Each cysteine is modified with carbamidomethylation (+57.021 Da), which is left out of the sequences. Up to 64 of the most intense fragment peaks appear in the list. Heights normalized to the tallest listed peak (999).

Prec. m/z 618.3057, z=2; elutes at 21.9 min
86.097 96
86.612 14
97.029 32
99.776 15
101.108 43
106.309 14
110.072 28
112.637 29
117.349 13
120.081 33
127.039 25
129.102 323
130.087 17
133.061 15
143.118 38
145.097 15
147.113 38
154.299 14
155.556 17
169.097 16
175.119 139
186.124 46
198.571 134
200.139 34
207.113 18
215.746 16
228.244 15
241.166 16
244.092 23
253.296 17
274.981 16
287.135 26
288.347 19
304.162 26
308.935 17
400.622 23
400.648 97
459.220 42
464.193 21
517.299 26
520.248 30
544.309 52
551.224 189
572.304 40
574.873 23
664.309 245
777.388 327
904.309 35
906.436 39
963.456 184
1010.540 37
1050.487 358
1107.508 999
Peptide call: KGSGEIISCER (confident, 99%)
Modified residues: only the fixed ones
Chemical formula: C49H86N16O19S
Calculated monoisotopic mass: 1234.5976 Da
Share of listed intensity explained: 69%
Cleavages seen: 10 of 10
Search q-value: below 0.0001
Residues whose order the peaks leave open: none
Peak identities:
86.097 96 imm L/I
86.612 14 unassigned
97.029 32 unassigned
99.776 15 unassigned
101.108 43 a_1
106.309 14 unassigned
110.072 28 unassigned
112.637 29 unassigned
117.349 13 unassigned
120.081 33 unassigned
127.039 25 unassigned
129.102 323 unassigned
130.087 17 unassigned
133.061 15 unassigned
143.118 38 unassigned
145.097 15 unassigned
147.113 38 unassigned
154.299 14 unassigned
155.556 17 unassigned
169.097 16 b_2-NH3
175.119 139 y_1
186.124 46 b_2
198.571 134 unassigned
200.139 34 unassigned
207.113 18 unassigned
215.746 16 unassigned
228.244 15 unassigned
241.166 16 unassigned
244.092 23 unassigned
253.296 17 unassigned
274.981 16 unassigned
287.135 26 y_2-NH3
288.347 19 unassigned
304.162 26 y_2
308.935 17 unassigned
400.622 23 unassigned
400.648 97 unassigned
459.220 42 b_5
464.193 21 y_3
517.299 26 unassigned
520.248 30 unassigned
544.309 52 a_6
551.224 189 y_4
572.304 40 b_6
574.873 23 unassigned
664.309 245 y_5
777.388 327 y_6
904.309 35 unassigned
906.436 39 y_7
963.456 184 y_8
1010.540 37 unassigned
1050.487 358 y_9
1107.508 999 y_10

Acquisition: Taxonomy: Schistosoma mansoni. Recorded for this sample: material: esophageal fragment; time: adult, 45 days after mouse infection. The digest was prepared with trypsin.